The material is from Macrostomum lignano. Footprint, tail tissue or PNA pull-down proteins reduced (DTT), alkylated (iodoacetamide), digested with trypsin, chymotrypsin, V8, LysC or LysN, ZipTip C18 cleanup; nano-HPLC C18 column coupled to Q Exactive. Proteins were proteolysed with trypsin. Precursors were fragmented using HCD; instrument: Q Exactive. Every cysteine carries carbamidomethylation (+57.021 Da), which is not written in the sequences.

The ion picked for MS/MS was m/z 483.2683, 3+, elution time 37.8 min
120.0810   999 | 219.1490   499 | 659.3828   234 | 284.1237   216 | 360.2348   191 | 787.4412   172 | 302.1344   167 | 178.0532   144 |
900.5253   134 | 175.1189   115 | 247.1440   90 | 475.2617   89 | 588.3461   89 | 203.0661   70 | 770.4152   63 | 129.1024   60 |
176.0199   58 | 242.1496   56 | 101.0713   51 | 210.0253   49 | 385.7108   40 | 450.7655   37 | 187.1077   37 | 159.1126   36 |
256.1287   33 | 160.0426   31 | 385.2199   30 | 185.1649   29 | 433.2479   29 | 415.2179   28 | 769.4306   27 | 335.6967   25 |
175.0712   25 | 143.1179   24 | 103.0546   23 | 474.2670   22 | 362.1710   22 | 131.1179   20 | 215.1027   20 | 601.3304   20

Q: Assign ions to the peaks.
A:
Q immonium: 101.0713
F immonium: 120.0810
int(SV-28): 159.1126
int(DS-28): 175.0712
y1: 175.1189
int(SV): 187.1077
int(DS): 203.0661
int(VD): 215.1027
a2: 219.1490
int(LQ): 242.1496
b2: 247.1440
int(VDS-18): 284.1237
int(VDS): 302.1344
y3: 360.2348
b3: 362.1710
y7-18^2: 385.2199
y7-17^2: 385.7108
int(DSVL): 415.2179
y8^2: 450.7655
y4: 475.2617
y5: 588.3461
y11^2: 601.3304
y6: 659.3828
y7-18: 769.4306
y7-17: 770.4152
y7: 787.4412
y8: 900.5253

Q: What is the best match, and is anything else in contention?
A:
* FVDSVLQAIDGKR [very strong, 99%]

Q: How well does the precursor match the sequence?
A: The theoretical m/z is 483.2683, which gives an error of 0.0 ppm.

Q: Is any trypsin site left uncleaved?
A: Cleavage did not occur after K12; the total is 1.

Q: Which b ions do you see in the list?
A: b2 and b3.

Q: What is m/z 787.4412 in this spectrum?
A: Peak at m/z 787.4412, assigned y7: the last 7 residues (QAIDGKR), charge 1+.